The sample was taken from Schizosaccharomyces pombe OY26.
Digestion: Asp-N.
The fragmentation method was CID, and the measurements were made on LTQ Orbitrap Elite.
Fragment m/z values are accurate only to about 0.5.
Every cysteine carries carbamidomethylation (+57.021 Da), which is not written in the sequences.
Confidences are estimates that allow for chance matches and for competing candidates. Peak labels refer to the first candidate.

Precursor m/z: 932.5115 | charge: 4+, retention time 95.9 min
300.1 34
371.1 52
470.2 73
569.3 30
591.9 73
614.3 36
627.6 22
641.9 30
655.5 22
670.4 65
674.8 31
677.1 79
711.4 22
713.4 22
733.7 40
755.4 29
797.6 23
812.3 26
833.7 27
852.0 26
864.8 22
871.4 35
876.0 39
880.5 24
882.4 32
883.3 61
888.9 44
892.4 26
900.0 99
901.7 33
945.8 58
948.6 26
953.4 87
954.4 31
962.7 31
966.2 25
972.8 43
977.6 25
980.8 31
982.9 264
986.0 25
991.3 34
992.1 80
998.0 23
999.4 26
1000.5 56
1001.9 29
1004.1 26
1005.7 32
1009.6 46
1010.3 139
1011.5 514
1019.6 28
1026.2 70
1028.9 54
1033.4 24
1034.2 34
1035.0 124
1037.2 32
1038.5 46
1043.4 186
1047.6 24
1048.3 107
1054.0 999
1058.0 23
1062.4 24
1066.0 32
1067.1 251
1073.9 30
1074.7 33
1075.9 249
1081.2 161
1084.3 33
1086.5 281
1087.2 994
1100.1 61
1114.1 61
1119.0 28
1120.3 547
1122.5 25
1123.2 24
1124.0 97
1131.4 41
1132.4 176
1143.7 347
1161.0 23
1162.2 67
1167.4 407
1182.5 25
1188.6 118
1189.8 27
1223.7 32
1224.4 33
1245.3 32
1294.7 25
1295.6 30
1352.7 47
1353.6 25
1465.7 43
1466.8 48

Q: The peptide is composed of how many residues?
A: 36 residues in total.

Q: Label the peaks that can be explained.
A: {"670.4": "y6", "982.9": "y18++", "1011.5": "y19++ +G", "1188.6": "y22++ +ILQ", "953.4": "y27+++", "1035.0": "y29+++ +ED", "1054.0": "y30+++ +G", "1143.7": "y33+++ +AVV", "1167.4": "y34+++ +A", "300.1": "b3 +DLA", "371.1": "b4 +A", "470.2": "b5 +V", "569.3": "b6 +V", "755.4": "b8 +GE", "1182.5": "b12", "1352.7": "b14 +VA", "1075.9": "b32+++", "900.0": "b27-H2O+++", "1353.6": "b14 M+1"}

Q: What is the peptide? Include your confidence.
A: DLAAVVGEDVGRVAILQGPMAAKHSTKVNEPAKELL
Match confidence: 99%